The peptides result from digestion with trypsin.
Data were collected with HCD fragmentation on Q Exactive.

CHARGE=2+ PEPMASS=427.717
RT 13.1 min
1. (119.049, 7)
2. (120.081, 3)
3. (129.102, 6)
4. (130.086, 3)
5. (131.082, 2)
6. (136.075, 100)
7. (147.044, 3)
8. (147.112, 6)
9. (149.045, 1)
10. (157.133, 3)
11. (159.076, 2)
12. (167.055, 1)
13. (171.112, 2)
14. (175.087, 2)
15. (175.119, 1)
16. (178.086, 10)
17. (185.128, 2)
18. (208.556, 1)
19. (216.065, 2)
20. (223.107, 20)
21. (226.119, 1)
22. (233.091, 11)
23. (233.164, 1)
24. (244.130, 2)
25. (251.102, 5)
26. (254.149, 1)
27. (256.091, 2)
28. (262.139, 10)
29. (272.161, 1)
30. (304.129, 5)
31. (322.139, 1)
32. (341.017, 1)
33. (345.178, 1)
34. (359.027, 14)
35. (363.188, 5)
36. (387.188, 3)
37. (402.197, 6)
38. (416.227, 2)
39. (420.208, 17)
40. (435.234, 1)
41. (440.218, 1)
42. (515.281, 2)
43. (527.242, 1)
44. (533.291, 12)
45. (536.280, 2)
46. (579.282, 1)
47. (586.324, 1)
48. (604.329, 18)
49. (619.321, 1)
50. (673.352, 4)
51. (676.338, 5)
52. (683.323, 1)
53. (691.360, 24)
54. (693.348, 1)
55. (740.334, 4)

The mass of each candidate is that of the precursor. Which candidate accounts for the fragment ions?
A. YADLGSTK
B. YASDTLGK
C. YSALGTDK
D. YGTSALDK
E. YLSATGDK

Candidate C: YSALGTDK. Matched ions (b and y): 2 for A, 4 for B, 9 for C, 5 for D and 5 for E.

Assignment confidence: very strong
Annotated peaks: y1 (147.112); y2 (262.139); y3 (363.188); y4 (420.208); y5 (533.291); y6 (604.329); y7 (691.360); b2 (251.102); b3 (322.139); y1-18 (129.102); y1-17 (130.086); y2-18 (244.130); y3-18 (345.178); y4-18 (402.197); y5-18 (515.281); y7-18 (673.352); b2-18 (233.091); b3-18 (304.129); a2 (223.107); int. SA-28 (131.082); int. AL-28 (157.133); int. SA (159.076); int. LG (171.112); int. AL (185.128); int. SAL-18 (254.149); int. SAL (272.161); int. LGTD (387.188); imm. Y (136.075)